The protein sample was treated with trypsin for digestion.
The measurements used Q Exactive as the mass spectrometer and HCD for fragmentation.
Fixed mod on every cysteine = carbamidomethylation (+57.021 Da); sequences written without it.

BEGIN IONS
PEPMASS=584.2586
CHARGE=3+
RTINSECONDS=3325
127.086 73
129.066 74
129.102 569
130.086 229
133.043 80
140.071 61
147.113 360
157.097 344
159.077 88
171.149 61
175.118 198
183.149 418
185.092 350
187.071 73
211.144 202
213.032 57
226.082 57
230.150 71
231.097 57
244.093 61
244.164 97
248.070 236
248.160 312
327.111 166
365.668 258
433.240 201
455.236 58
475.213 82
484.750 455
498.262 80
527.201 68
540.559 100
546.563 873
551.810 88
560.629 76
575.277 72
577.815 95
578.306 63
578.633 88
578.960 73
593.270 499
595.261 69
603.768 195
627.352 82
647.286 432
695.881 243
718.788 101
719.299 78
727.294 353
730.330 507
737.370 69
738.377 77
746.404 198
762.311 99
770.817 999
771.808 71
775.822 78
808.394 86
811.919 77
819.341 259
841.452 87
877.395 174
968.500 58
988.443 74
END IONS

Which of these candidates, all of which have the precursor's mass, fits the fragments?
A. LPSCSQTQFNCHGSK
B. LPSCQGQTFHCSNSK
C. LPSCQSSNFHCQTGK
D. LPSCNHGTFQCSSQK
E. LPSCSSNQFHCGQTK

E
Per candidate, the matched b and y ions number 7 for A, 7 for B, 11 for C, 6 for D and 13 for E.

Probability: 0.99
Peak identities: 129.102 (y1-H2O), 130.086 (y1-NH3), 133.043 (C(cam) immonium), 147.113 (y1), 157.097 (internal PS-CO), 183.149 (a2), 185.092 (internal PS), 211.144 (b2), 230.150 (y2-H2O), 248.070 (internal SC), 248.160 (y2), 365.668 (y6^2), 433.240 (y4), 546.563 (y14^3), 593.270 (y5), 595.261 (y10-NH3^2), 603.768 (y10^2), 647.286 (y11^2), 718.788 (y12-NH3^2), 727.294 (y12^2), 730.330 (y6), 770.817 (y13^2), 819.341 (y14^2), 877.395 (y7)